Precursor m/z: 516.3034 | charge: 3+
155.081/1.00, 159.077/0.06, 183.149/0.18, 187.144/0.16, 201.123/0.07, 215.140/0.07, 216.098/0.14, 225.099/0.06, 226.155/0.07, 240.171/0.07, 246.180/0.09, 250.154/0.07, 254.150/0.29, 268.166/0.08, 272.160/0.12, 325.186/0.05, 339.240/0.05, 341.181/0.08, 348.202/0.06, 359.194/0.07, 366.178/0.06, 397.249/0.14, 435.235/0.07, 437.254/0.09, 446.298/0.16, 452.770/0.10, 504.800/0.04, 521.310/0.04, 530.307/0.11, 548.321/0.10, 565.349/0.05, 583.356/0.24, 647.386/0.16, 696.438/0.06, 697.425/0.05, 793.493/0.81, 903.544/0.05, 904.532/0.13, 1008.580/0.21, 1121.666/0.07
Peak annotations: y2 = 246.180, y4 = 446.298, y5 = 583.356, y6 = 696.438, y7 = 793.493, y7^2 = 397.249, y9 = 1008.580, y9^2 = 504.800, y10 = 1121.666, b2 = 155.081, b3 = 268.166, b4 = 325.186, y4-NH3^2 = 215.140, y5-H2O = 565.349, y8-H2O = 903.544, y8-NH3 = 904.532, y8-NH3^2 = 452.770, b3-H2O = 250.154, b6-H2O = 521.310, a3 = 240.171, internal GT = 159.077, internal LS = 201.123, internal SQ = 216.098, internal HS = 225.099, internal LGT-H2O = 254.150, internal LGT = 272.160, internal PIH = 348.202, internal GTLS = 359.194, internal PIHS = 435.235, internal PIHSL = 548.321, internal PIHSLV = 647.386
Sequence: GPLGTLSQPIHSLVK
Probability correct: 0.99
PTMs: none
Elemental formula: C70H119N19O20
Monoisotopic mass: 1545.8879 Da
Bonds covered: 10 of 14
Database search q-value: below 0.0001
From protein: Large ribosomal subunit protein uL6 (rplF, Q1LI52)
Location: 28-42
Residues the ladder does not order: G1-P2, S7-Q8, S12-L13, V14-K15

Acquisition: The sample comes from Cupriavidus metallidurans CH34. Conditions of this sample: medium: Tris-buffered mineral salt medium with sodium gluconate. Protein digestion was performed with trypsin. Setup: Orbitrap Exploris 480, HCD.